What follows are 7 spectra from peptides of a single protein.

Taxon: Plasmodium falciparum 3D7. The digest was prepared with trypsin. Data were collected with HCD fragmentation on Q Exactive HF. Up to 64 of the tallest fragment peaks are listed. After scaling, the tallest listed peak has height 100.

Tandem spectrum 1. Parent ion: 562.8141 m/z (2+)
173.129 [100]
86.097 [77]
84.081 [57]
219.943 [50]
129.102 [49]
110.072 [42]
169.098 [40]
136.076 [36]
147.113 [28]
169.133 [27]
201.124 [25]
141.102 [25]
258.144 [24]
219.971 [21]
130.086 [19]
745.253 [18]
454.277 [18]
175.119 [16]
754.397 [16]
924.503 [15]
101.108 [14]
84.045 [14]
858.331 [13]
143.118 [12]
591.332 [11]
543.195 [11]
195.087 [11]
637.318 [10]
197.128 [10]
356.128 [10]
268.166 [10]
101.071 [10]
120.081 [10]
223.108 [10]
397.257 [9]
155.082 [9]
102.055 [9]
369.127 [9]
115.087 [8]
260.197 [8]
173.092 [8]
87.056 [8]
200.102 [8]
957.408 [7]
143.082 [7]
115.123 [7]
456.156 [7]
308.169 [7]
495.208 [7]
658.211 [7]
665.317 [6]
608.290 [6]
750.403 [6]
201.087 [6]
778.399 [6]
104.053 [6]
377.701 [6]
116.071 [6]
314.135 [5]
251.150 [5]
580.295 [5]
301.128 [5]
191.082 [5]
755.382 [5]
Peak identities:
ion	m/z
y1 +K	147.11
y2 +I	260.20
y3 +H	397.26
y4 +G	454.28
y5 +H	591.33
y6 +Y	754.40
y6^2	377.70
y8 +GI	924.50
b2 +SL	201.12
b3 +G	258.14
y1-18	129.10
y1-17	130.09
a2	173.13
int HG	195.09
int HI	251.15
int YH	301.13
int GHI	308.17
int YHGH	495.21
imm K-17	84.08
imm L/I	86.10
imm K	101.11
imm H	110.07
imm Y	136.08
Suggested sequence: SLGIYHGHIK
Conf.: 99%

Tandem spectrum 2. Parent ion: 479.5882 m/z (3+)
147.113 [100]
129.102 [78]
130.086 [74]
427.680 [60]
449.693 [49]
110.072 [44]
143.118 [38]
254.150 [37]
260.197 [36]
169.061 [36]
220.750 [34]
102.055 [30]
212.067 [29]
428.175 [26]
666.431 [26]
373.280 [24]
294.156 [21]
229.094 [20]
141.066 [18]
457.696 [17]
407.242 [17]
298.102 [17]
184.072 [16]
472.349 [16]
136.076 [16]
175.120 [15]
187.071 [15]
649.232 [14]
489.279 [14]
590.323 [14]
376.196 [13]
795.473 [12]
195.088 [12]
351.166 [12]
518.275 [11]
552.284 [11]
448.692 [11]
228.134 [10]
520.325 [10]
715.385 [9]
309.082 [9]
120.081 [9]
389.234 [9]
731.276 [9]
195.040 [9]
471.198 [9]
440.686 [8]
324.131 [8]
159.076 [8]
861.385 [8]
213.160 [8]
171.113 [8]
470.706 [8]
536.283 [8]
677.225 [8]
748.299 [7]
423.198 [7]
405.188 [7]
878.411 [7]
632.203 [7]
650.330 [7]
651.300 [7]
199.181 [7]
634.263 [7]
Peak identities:
ion	m/z
y1 +K	147.11
y2 +I	260.20
y3 +L	373.28
y4 +V	472.35
y6 +GH	666.43
y7 +E	795.47
b2 +EG	187.07
y1-18	129.10
y1-17	130.09
y7-18^2	389.23
b2-18	169.06
a1	102.06
a2	159.08
int GHV	294.16
int EGH	324.13
int GHVL	407.24
int EGHV	423.20
imm H	110.07
Suggested sequence: EGINNNEGHVLIK
Conf.: 99%

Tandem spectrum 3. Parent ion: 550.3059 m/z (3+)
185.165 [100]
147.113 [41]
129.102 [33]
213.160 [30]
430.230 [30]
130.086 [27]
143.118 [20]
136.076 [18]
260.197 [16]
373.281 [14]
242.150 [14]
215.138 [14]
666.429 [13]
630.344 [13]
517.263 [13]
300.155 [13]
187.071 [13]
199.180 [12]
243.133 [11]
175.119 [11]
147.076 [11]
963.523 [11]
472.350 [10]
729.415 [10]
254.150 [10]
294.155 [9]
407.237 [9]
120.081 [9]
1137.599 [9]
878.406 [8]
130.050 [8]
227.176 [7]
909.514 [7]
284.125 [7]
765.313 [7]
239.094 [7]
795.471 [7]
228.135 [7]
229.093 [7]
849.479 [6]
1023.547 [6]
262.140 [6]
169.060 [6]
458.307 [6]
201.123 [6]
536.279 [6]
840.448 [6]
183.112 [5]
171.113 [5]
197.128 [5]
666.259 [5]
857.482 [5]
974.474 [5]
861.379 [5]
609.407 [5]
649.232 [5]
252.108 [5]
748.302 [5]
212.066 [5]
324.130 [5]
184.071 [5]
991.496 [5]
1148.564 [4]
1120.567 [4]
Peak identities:
ion	m/z
y1 +K	147.11
y2 +I	260.20
y3 +L	373.28
y4 +V	472.35
y5 +H	609.41
y6 +G	666.43
y7 +E	795.47
y8 +N	909.51
y9 +N	1023.55
y10 +N	1137.60
b2 +VL	213.16
y1-18	129.10
y1-17	130.09
y10-17	1120.57
a2	185.17
int GHV	294.16
int LEG	300.16
int EGH	324.13
int GHVL	407.24
Suggested sequence: VLEGINNNEGHVLIK
Conf.: 99%

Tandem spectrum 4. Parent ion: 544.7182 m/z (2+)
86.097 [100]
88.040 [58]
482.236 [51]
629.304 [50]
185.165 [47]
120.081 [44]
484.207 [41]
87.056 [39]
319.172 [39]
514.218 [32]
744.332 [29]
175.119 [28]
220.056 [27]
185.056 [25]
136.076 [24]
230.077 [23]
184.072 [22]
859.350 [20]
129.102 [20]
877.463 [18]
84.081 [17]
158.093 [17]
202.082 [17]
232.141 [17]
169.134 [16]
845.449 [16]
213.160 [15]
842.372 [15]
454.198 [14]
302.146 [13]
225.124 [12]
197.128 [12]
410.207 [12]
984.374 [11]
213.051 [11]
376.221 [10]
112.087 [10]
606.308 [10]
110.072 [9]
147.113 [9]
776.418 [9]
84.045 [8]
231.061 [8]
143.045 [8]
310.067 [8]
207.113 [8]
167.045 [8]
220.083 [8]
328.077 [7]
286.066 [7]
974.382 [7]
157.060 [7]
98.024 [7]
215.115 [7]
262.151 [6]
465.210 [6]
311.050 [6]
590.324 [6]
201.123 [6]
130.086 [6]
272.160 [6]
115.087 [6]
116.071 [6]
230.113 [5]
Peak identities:
ion	m/z
y1 +R	175.12
y2 +G	232.14
y3 +S	319.17
y4 +Y	482.24
y5 +F	629.30
y6 +N[+0.9840]	744.33
y7 +D	859.35
y8 +D	974.38
b2 +ND	230.08
y1-17	158.09
y2-17	215.12
y3-17	302.15
y4-17	465.21
b2-17	213.05
b3-17	328.08
a1	87.06
a2	202.08
imm D	88.04
imm R-17	112.09
imm F	120.08
imm Y	136.08
Suggested sequence: NDDN[+0.9840]FYSGR
Conf.: 99%

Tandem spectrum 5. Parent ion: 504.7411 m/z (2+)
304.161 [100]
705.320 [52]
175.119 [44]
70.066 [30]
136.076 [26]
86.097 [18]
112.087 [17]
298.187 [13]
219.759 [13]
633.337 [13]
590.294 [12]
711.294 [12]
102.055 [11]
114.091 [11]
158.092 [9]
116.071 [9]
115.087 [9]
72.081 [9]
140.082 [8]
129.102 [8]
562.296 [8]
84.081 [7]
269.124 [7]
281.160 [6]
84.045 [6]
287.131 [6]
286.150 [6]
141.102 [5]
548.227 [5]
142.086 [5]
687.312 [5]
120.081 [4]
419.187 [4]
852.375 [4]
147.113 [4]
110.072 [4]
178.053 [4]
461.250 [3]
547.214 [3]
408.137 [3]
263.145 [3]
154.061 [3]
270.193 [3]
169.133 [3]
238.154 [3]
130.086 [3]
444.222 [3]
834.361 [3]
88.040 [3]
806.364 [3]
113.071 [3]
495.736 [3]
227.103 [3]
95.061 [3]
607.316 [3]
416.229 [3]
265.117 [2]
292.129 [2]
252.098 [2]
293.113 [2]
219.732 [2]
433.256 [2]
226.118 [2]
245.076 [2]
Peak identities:
ion	m/z
y1 +R	175.12
y2 +E	304.16
y3 +D	419.19
y4 +E	548.23
y5 +Y	711.29
b1 +[+27.9949]-I	142.09
b2 +R	298.19
b3 +Y	461.25
b4 +E	590.29
b5 +D	705.32
b6 +E	834.36
y1-17	158.09
y2-18	286.15
y2-17	287.13
b2-17	281.16
b3-17	444.22
b5-18	687.31
a1	114.09
a2	270.19
a3	433.26
a4	562.30
a6	806.36
precursor-18^2	495.74
int ED	245.08
int YE-28	265.12
int YE	293.11
int YED	408.14
imm E-18	84.05
imm L/I	86.10
imm D	88.04
imm E	102.06
imm R-17	112.09
imm Y	136.08
Suggested sequence: [+27.9949]-IRYEDER
Conf.: 85%
Not ruled out: something unlisted (15%)

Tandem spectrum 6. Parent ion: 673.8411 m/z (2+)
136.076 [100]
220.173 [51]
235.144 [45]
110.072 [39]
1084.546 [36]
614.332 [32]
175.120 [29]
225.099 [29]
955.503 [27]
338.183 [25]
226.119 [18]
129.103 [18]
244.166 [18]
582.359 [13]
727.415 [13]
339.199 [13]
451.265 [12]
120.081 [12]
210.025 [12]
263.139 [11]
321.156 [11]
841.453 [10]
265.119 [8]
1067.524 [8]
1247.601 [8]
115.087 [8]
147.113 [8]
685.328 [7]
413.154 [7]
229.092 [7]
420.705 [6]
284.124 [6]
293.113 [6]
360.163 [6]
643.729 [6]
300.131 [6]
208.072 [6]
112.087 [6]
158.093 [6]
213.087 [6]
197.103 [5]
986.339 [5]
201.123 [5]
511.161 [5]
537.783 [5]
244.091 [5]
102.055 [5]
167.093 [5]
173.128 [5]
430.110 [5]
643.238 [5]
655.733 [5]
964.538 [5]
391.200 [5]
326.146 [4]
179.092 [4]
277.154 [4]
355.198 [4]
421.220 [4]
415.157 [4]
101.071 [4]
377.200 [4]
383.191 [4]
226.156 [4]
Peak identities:
ion	m/z
y1 +R	175.12
y2 +Y	338.18
y3 +I	451.27
y4 +Y	614.33
y5 +I	727.42
y6 +N	841.45
y7 +N	955.50
y8 +E	1084.55
y9 +Y	1247.60
b2 +VY	263.14
y1-17	158.09
y2-17	321.16
y8-17	1067.52
a2	235.14
int NN	229.09
int EN	244.09
int YE-28	265.12
int IY	277.15
int YE	293.11
int NIY	391.20
imm E	102.06
imm R-17	112.09
imm Y	136.08
Suggested sequence: VYENNIYIYR
Conf.: 99%

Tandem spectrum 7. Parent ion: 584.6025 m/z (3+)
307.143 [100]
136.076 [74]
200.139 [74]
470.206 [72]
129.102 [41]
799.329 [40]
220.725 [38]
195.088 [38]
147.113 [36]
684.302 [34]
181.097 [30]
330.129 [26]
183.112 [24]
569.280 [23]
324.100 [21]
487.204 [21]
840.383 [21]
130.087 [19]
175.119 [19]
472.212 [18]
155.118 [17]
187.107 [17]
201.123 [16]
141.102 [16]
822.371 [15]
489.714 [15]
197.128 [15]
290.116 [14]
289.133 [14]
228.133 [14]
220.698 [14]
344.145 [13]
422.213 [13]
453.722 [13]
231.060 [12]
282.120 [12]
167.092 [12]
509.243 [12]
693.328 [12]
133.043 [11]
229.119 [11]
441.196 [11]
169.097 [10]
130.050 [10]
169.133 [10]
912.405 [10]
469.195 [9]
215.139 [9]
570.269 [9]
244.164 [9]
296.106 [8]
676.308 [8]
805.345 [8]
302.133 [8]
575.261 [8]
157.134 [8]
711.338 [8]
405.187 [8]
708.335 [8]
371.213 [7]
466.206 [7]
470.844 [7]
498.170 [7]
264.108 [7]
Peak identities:
ion	m/z
y1 +K	147.11
y2 +C[+57.0215]	307.14
y3 +Y	470.21
y4 +V	569.28
y5 +D	684.30
y6 +D	799.33
y7 +L	912.41
b2 +NI	228.13
b4 +GH	422.21
b5 +S	509.24
b7 +TT	711.34
b8 +E	840.38
y1-18	129.10
y1-17	130.09
y2-18	289.13
y2-17	290.12
b4-17	405.19
b7-18	693.33
b8-18	822.37
a2	200.14
int GH-28	167.09
int GH	195.09
int LD-28	201.12
int LD	229.12
int DD	231.06
int GHS-18	264.11
int GHS	282.12
int YC[+57.0215]-28	296.11
int YC[+57.0215]	324.10
int DDV	330.13
int LDD	344.15
imm C(cam)	133.04
imm Y	136.08
Suggested sequence: NIGHSTTELDDVYC[+57.0215]K
Conf.: 99%

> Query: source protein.
Serine/threonine protein kinase VPS15, putative (PF3D7_0823000, Q8IB64).

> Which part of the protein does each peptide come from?
NIGHSTTELDDVYCK (8-22), VLEGINNNEGHVLIK (54-68), EGINNNEGHVLIK (56-68), VYENNIYIYR (106-115), SLGIYHGHIK (152-161), IRYEDER (191-197), NDDNFYSGR (238-246).

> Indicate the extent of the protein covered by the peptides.
Sequence coverage is 5% (66 of 1332 residues).